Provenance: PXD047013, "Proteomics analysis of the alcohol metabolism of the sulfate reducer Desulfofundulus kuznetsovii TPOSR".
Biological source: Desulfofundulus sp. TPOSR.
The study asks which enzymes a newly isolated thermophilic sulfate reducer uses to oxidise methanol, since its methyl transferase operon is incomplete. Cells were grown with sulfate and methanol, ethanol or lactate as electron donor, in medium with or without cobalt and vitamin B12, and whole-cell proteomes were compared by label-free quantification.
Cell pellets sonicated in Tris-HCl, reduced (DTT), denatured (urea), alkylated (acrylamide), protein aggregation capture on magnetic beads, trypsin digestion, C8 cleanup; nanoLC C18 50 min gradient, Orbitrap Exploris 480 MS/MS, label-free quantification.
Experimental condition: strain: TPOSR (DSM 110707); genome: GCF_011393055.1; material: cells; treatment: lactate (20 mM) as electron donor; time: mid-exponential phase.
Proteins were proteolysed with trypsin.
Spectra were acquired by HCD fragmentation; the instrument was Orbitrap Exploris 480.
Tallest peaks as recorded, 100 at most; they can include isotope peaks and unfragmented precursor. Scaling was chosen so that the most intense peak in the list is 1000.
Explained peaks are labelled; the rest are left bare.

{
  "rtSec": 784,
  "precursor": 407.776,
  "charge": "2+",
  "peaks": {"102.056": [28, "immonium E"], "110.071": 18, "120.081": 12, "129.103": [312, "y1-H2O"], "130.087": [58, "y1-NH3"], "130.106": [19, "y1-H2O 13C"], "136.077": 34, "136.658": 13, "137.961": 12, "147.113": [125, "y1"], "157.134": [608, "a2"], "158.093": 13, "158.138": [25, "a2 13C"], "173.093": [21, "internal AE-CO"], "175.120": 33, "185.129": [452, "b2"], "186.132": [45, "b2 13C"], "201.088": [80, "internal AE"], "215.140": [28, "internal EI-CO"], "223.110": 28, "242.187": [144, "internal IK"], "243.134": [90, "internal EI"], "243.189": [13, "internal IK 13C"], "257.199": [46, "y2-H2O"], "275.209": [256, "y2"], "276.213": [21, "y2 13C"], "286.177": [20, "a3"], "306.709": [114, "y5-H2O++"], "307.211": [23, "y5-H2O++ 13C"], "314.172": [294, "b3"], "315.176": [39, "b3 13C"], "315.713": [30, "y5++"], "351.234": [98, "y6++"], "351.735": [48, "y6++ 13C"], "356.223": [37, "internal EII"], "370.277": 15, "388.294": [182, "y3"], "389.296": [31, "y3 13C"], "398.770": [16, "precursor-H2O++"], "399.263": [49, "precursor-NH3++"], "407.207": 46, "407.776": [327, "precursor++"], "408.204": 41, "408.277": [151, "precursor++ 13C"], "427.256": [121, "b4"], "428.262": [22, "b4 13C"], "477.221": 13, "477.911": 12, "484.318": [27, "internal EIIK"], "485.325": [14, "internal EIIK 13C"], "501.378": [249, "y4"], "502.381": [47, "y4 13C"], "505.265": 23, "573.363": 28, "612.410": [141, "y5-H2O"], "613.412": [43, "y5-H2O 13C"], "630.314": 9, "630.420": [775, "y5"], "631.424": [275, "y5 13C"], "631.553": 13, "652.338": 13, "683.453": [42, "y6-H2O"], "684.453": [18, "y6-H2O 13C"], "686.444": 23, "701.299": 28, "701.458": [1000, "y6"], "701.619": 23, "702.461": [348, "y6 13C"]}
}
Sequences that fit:
1) LAEIIKK (0.99)
Chemical formula: C38H71N9O10
Share of listed intensity explained: 94%
Backbone bonds with an ion: 6 of 6
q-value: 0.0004
Protein: Ribosome-binding factor A (rbfA, A0A1M6B4Y1)
Precursor neutral mass: 813.537 Da